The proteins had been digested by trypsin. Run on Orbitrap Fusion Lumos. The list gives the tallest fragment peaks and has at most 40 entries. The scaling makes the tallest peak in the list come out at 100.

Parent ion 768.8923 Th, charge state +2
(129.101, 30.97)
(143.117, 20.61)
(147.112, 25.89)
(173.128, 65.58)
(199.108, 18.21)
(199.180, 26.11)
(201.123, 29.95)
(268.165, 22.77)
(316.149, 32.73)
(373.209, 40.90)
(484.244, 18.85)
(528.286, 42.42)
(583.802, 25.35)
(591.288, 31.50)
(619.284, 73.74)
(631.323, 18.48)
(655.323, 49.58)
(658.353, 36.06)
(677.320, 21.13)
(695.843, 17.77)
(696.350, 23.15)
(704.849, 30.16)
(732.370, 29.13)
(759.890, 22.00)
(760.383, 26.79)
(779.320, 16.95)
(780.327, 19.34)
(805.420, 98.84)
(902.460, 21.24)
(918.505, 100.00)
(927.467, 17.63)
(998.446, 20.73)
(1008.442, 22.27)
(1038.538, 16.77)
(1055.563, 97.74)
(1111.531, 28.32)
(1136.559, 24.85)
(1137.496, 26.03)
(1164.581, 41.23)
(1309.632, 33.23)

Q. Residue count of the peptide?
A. Length: 12 residues.

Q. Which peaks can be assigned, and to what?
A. 918.505 (y7), 805.420 (y6), 1055.563 (y8), 619.284 (b5), 528.286 (y8++), 1164.581 (b9), 373.209 (y3), 658.353 (y5), 591.288 (a5), 129.101 (y1-H2O), 732.370 (b6), 760.383 (prec-NH3++), 147.112 (y1), 583.802 (y9-NH3++), 696.350 (b11++ 13C), 759.890 (prec-H2O++), 484.244 (y4-H2O), 631.323 (b10++), 695.843 (b11++), 1038.538 (y8-NH3)

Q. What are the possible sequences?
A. [Gln->pyro-Glu]-QEIQHLFREPEK, 0.99

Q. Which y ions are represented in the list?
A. y1, y3, y5, y6, y7 and y8.

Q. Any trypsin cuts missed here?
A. After R8; 1 in total.

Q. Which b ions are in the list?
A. b5, b6, b9, b10 and b11.